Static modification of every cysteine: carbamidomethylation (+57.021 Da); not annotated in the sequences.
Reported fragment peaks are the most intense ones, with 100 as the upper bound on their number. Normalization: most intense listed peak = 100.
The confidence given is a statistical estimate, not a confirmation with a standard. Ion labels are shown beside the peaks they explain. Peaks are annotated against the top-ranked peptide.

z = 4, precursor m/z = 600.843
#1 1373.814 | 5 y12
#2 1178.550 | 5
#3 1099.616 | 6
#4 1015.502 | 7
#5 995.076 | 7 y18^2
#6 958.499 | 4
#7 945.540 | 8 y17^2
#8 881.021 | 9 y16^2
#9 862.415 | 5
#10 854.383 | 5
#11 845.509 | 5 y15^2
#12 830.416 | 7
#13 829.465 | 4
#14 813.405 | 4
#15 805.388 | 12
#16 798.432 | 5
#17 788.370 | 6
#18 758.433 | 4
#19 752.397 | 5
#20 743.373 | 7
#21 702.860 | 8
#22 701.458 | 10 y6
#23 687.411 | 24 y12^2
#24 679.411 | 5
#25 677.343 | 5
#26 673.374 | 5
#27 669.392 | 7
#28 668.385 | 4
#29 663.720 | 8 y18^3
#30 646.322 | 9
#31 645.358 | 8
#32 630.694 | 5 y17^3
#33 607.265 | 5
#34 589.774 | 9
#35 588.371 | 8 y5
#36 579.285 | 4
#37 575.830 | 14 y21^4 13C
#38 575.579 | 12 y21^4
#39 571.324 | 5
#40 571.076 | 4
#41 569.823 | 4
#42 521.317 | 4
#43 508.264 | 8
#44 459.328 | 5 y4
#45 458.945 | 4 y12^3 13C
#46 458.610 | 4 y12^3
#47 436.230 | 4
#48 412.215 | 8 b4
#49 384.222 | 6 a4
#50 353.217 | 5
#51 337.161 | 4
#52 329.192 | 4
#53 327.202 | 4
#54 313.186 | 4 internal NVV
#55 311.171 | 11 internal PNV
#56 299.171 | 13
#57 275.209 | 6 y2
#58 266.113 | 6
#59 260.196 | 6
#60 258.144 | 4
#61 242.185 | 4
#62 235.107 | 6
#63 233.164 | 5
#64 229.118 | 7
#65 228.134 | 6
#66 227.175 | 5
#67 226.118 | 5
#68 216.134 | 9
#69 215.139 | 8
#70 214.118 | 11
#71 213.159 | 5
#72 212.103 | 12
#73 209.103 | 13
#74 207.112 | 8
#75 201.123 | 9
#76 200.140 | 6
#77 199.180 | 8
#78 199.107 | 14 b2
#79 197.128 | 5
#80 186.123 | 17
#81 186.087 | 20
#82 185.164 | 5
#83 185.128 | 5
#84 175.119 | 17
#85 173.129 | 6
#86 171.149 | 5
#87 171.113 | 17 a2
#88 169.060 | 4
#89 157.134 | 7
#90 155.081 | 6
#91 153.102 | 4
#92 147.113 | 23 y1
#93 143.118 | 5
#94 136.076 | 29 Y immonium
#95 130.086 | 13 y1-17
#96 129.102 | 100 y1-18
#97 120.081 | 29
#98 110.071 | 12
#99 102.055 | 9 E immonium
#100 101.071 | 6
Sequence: TPNVVEATSKPGLYNKLEALKK
Match confidence: 0.99
Mods: none | Formula: C108H182N28O33 | Share of listed intensity explained: 42% | Backbone bonds with an ion: 12 of 21 | Organism: Homo sapiens | Measured neutral mass: 2399.343 Da | Residues whose order the peaks leave open: N3-V4, T8-K10, P11-K16, A19-L20
Likely also present: AHQVVEDGYEFFAKR/3 at m/z 599.30, with y1 175.119, b2 209.103, b3 337.161, b4 436.230, y4 521.317, y5 668.385

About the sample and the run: Sample from Homo sapiens. The sample: material: ejaculated spermatozoa. The sample was digested using trypsin. The spectra were recorded with HCD fragmentation.